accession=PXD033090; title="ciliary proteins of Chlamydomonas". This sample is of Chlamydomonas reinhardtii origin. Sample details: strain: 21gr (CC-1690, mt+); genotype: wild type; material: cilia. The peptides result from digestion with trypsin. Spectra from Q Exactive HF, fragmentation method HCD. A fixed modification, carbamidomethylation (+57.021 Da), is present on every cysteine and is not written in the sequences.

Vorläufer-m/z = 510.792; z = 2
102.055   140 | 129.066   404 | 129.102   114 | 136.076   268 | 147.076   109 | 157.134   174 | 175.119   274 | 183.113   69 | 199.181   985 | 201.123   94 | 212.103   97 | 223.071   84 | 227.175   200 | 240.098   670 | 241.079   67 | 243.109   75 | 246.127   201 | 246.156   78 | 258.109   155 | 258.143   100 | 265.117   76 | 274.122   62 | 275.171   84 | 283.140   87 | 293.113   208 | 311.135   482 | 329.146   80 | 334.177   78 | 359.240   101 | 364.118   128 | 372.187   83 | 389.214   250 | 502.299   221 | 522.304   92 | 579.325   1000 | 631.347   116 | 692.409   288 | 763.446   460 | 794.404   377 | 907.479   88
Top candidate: LIYEINQK
Posterior probability: 99%
PTMs: none
Elemental formula: C47H77N11O14
Calculated monoisotopic mass: 1019.5651 Da
Cleavages seen: 6 of 7
Source protein: GH16 domain-containing protein (CHLRE_12g509200v5, A0A2K3D2P5)
Species: Chlamydomonas reinhardtii
Residues the ladder does not order: Q7-K8
Interpreted peaks:
102.055   140 (imm E) | 129.066   404 (none) | 129.102   114 (y1-H2O+) | 136.076   268 (imm Y) | 147.076   109 (none) | 157.134   174 (none) | 175.119   274 (none) | 183.113   69 (none) | 199.181   985 (a2+) | 201.123   94 (none) | 212.103   97 (none) | 223.071   84 (none) | 227.175   200 (b2+) | 240.098   670 (none) | 241.079   67 (none) | 243.109   75 (none) | 246.127   201 (none) | 246.156   78 (none) | 258.109   155 (none) | 258.143   100 (y2-NH3+) | 265.117   76 (none) | 274.122   62 (none) | 275.171   84 (y2+) | 283.140   87 (none) | 293.113   208 (none) | 311.135   482 (none) | 329.146   80 (none) | 334.177   78 (none) | 359.240   101 (none) | 364.118   128 (none) | 372.187   83 (y3-NH3+) | 389.214   250 (y3+) | 502.299   221 (y4+) | 522.304   92 (none) | 579.325   1000 (none) | 631.347   116 (y5+) | 692.409   288 (none) | 763.446   460 (none) | 794.404   377 (y6+) | 907.479   88 (y7+)
Probable second peptide in the scan: EQAIGYLAR (2+, m/z 510.78): y1+ 175.119, y2+ 246.156, b2+ 258.109, b3+ 329.146, y3+ 359.240, y4+ 522.304, y5+ 579.325, y6+ 692.409, y7+ 763.446